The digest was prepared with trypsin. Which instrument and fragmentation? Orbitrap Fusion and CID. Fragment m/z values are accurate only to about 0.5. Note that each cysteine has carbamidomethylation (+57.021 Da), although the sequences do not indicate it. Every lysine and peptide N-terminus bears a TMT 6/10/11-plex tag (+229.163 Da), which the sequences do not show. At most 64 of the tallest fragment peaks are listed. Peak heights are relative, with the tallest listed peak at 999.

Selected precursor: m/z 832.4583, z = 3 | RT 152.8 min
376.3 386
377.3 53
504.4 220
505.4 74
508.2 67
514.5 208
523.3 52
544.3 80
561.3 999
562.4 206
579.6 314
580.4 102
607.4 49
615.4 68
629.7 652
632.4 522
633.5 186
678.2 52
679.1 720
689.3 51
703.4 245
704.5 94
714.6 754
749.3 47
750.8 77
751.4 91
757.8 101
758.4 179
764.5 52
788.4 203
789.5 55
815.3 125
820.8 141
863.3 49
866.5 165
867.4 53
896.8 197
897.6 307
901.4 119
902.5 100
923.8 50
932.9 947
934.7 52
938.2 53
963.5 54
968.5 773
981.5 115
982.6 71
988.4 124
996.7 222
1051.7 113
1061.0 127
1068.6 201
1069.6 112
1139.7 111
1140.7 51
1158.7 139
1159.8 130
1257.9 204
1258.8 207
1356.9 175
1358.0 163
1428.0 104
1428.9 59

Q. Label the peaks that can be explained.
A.
* 561.3 = y3
* 932.9 = b16++
* 714.6 = b12++
* 679.1 = b11++
* 629.7 = b10++
* 632.4 = y4
* 376.3 = y1
* 703.4 = y5
* 996.7 = b18++
* 504.4 = y2
* 562.4 = y3 isotope
* 1257.9 = b10
* 788.4 = b5
* 1068.6 = y8
* 896.8 = b15++
* 633.5 = y4 isotope
* 1356.9 = b11
* 866.5 = y6
* 1358.0 = b11 isotope
* 1158.7 = b9
* 1061.0 = b19++ or y19-NH3++
* 815.3 = b14++
* 988.4 = b7
* 901.4 = b6
* 981.5 = y7
* 1051.7 = b19-H2O++
* 1069.6 = y8 isotope
* 1139.7 = y9
* 757.8 = b13++
* 704.5 = y5 isotope
* 544.3 = y3-NH3
* 505.4 = y2 isotope
* 982.6 = y7 isotope
* 615.4 = y4-NH3
* 789.5 = b5 isotope
* 963.5 = y7-H2O
* 377.3 = y1 isotope
* 867.4 = y6 isotope
* 523.3 = b8++
* 689.3 = b4

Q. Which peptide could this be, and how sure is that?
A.
1. EVCAVLSGLVVASDYAAGQK [almost certain, 99%]

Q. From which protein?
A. UPF0652 protein (PAPYR_5856, A0ABQ8UL75), residues 211 to 230.

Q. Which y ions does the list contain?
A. y1, y2, y3, y4, y5, y6, y7, y8 and y9.